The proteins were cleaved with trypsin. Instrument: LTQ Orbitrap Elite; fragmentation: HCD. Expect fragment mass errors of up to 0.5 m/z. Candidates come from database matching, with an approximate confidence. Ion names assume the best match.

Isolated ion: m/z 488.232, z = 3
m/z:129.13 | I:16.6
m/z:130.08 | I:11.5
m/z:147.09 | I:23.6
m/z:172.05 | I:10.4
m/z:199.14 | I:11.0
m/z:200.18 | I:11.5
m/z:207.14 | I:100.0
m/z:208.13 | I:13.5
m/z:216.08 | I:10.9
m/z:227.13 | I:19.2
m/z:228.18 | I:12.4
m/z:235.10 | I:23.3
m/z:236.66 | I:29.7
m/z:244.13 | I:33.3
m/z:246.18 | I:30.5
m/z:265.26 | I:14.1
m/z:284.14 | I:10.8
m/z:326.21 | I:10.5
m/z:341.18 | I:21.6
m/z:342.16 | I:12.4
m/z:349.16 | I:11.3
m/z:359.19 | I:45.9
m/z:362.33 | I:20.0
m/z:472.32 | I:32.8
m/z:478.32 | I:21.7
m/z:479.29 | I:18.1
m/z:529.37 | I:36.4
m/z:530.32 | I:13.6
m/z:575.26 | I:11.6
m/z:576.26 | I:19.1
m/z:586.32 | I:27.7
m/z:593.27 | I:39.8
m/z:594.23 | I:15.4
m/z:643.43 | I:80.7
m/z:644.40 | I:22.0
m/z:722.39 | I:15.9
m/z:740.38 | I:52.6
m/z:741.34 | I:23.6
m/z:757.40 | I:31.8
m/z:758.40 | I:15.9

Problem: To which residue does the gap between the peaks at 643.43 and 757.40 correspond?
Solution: The spacing of 113.97 matches asparagine (N), whose residue mass is 114.04.

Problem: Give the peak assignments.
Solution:
  147.09 y1 +K
  246.18 y2 +V
  472.32 y4 +PE
  236.66 y4^2
  529.37 y5 +G
  265.26 y5^2
  586.32 y6 +G
  643.43 y7 +G
  757.40 y8 +N
  235.10 b2 +SF
  349.16 b3 +N
  478.32 b4 +E
  593.27 b5 +D
  129.13 y1-H2O
  575.26 b5-H2O
  576.26 b5-NH3
  207.14 a2
  530.32 y5 isotope
  594.23 b5 isotope
  644.40 y7 isotope
  758.40 y8 isotope

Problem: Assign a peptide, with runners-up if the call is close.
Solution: {"SFNEDINGGGPEVK": 0.99}

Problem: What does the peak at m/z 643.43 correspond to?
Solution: The identity of the m/z 643.43 peak is y7: the last 7 residues (GGGPEVK), charge 1+.

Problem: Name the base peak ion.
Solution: The peak at m/z 207.14 is the ion a2, which here means the first 2 residues (SF), charge 1+, minus CO.

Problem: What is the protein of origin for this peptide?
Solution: Uncharacterized protein (Ccel_1396, B8I1F2, Ruminiclostridium cellulolyticum), residues 274 to 287.